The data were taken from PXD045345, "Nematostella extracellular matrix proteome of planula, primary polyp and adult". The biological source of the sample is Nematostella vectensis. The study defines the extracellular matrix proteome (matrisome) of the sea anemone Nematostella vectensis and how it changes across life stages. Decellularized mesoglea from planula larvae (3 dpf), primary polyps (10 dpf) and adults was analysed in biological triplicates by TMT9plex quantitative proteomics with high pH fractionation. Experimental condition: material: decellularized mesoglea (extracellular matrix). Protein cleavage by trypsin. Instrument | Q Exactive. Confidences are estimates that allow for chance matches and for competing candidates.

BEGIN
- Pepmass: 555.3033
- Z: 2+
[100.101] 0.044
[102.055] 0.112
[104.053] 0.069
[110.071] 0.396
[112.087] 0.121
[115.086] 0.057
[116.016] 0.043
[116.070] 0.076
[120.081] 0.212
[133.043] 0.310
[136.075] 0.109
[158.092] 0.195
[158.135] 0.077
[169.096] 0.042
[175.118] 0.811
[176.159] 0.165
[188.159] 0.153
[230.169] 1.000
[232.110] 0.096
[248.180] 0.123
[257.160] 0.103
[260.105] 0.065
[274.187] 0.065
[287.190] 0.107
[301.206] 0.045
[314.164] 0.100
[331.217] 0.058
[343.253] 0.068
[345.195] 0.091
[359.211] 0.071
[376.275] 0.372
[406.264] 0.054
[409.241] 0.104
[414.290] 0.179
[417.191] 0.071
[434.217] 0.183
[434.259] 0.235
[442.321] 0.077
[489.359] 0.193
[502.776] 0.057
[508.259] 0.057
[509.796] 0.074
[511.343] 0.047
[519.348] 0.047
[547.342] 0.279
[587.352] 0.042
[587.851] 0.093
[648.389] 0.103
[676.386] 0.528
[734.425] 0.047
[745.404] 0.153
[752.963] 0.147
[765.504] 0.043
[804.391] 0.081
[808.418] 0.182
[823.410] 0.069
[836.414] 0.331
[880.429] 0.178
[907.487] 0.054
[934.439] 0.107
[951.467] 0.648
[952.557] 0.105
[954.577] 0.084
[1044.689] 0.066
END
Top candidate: (+229.16)-GFLEC(+57.02)VR
Estimated probability: 99%
PTMs: a TMT 6/10/11-plex tag on the N-terminus and carbamidomethylation on C5
Elemental formula: C46[13C]4H81N12[15N]O13S
Calculated mass: 1108.5902 Da
Precursor error: +1.7 ppm
Cleavages seen: 6 of 6
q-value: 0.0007
Neutral mass: 1108.592 Da
Annotated peaks: 102.06 -> immonium E, 112.09 -> immonium R-NH3, 120.08 -> immonium F, 133.04 -> immonium C(cam), 158.09 -> y(1)-NH3+, 175.12 -> y(1)+, 230.17 -> tag ion, 257.16 -> y(2)-NH3+, 274.19 -> y(2)+, 287.19 -> b(1)+, 406.26 -> a(2)+, 417.19 -> y(3)-NH3+, 434.22 -> y(3)+, 434.26 -> b(2)+, 519.35 -> a(3)+, 547.34 -> b(3)+, 648.39 -> a(4)+, 676.39 -> b(4)+, 808.42 -> a(5)+, 823.41 -> y(6)+, 836.41 -> b(5)+